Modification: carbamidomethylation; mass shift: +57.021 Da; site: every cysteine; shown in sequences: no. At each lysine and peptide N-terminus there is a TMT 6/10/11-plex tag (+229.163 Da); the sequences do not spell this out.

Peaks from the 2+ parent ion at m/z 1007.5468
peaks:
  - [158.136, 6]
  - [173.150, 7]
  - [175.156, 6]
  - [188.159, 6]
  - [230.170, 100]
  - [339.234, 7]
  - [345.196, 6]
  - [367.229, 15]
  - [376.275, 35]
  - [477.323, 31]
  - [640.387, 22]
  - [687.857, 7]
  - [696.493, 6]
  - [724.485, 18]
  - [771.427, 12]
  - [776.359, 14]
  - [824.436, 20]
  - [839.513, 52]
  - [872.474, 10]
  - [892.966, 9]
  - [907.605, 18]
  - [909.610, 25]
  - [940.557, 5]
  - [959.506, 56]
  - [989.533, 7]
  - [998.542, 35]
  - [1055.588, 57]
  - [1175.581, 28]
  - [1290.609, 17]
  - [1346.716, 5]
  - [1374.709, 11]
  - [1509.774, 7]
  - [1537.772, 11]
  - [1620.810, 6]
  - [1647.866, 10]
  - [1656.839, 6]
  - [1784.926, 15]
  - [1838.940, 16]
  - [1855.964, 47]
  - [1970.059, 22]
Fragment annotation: whole tag (230.170) | b5 (1055.588) | y6 (959.506) | b3 (839.513) | p-18^2 (998.542) | y1 (376.275) | y2 (477.323) | y8 (1175.581) | y3 (640.387) | y10^2 (824.436) | b2 (724.485) | y9 (1290.609) | b1 (367.229) | y4 (771.427) | b9 (1537.772) | b8 (1374.709) | y10 (1647.866) | y5 (872.474) | b8^2 (687.857) | a1 (339.234) | a9 (1509.774) | a2 (696.493) | b10-18 (1620.810) | a8 (1346.716) | b4 (940.557)
Leading candidate: HKDTDSTMYTK, secure, 99%
Elemental formula: C79[13C]12H147N18[15N]3O27S; Matched intensity: 74%; Backbone bonds with an ion: 10 of 10; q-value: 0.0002; Order taken from the database: none

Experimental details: The sample is from Staphylococcus aureus. Sample conditions: tmt mix: ticagrelor doses and temperatures (2D thermal proteome profiling). Digested with trypsin. Spectrometer: Q Exactive.